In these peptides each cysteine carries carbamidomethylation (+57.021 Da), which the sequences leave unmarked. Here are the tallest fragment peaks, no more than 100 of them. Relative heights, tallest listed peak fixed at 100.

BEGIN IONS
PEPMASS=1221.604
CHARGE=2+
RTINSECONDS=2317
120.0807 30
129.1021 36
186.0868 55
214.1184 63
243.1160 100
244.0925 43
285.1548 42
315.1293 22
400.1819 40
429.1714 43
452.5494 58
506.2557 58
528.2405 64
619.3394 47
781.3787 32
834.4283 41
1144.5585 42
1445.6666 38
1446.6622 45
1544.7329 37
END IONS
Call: VNADQVATVVWDYFSQLSNSAK
ID confidence: fairly high, 90%
Could also be: none
Calculated monoisotopic mass: 2441.1863 Da; Matched intensity: 83%; Bonds covered: 10 of 21; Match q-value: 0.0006; Measured neutral mass: 2441.193 Da; Order not fixed by the main ion series: V1-N2, V6-V9, W11-D12, Y13-F14, S15-Q16, S18-K22
Marked peaks:
120.0807 → imm F
129.1021 → y1-H2O
186.0868 → internal NA
214.1184 → b2
244.0925 → internal DQ
285.1548 → b3
315.1293 → internal ADQ
400.1819 → b4
429.1714 → internal NADQ
506.2557 → y5
528.2405 → b5
619.3394 → y6
781.3787 → b8-H2O
834.4283 → y8
1144.5585 → y10
1445.6666 → y12
1446.6622 → y12 iso1
1544.7329 → y13

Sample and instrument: Species of origin: Equus caballus. Conditions of this sample: material: synovial fluid; extract: ProteoMiner depleted. The sample was digested using trypsin. Instrument: Q Exactive.